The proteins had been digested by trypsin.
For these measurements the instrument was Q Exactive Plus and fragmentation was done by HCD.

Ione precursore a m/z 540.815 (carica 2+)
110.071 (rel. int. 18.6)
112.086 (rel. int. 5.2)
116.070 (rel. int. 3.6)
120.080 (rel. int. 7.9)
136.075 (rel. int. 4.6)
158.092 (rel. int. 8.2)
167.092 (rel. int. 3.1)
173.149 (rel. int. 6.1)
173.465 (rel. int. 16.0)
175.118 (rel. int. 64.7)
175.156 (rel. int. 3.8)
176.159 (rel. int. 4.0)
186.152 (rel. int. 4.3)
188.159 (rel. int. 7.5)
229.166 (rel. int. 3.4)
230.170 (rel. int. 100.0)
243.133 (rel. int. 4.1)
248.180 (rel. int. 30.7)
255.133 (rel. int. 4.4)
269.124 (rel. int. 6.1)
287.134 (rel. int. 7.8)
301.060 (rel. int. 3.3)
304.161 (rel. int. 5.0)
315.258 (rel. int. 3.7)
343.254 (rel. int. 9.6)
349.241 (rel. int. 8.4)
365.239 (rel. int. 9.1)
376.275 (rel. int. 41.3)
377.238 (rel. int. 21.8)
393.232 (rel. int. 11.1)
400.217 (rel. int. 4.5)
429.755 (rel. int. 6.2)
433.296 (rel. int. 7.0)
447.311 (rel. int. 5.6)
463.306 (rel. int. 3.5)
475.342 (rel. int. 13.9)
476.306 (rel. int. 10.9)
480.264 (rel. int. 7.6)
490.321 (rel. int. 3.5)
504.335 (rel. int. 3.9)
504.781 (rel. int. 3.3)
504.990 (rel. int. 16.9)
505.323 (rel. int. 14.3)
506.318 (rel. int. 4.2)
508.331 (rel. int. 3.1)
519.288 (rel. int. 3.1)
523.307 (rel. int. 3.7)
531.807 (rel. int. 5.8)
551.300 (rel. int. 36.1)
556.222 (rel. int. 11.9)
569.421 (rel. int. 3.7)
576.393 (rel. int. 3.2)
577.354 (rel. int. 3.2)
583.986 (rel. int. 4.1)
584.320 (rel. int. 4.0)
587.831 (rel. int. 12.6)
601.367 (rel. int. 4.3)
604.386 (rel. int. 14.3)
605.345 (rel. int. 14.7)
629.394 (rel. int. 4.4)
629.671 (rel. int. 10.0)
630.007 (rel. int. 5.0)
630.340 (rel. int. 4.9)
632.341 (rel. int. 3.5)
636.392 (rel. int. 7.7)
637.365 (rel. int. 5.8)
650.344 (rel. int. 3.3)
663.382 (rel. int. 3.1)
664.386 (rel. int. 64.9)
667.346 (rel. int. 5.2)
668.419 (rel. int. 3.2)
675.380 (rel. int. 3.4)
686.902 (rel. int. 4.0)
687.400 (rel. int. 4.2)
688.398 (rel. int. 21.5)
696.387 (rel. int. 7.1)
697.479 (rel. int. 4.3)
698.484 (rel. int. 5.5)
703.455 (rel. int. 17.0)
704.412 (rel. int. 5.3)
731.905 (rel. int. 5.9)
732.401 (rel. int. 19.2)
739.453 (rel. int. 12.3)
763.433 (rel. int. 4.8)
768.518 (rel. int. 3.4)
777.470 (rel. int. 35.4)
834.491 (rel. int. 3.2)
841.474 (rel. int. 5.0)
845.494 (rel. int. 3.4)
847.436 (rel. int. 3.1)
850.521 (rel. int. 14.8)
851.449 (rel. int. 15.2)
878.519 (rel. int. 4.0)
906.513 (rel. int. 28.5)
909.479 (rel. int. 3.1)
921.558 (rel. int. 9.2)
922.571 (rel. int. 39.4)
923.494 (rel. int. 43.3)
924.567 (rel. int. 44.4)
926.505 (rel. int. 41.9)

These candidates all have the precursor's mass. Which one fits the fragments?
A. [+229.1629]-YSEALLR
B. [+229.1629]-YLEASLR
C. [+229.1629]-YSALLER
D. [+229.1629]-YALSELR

C = [+229.1629]-YSALLER.

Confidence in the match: 0.95
Annotation: 112.086 imm R-NH3, 136.075 imm Y, 158.092 y1-NH3, 175.118 y1, 230.170 cleaved tag, 287.134 y2-NH3, 304.161 y2, 365.239 a1, 393.232 b1, 400.217 y3-NH3, 480.264 b2, 523.307 a3, 531.807 precursor-H2O++, 551.300 b3, 601.367 y5, 636.392 a4, 664.386 b4, 688.398 y6, 777.470 b5, 878.519 a6, 906.513 b6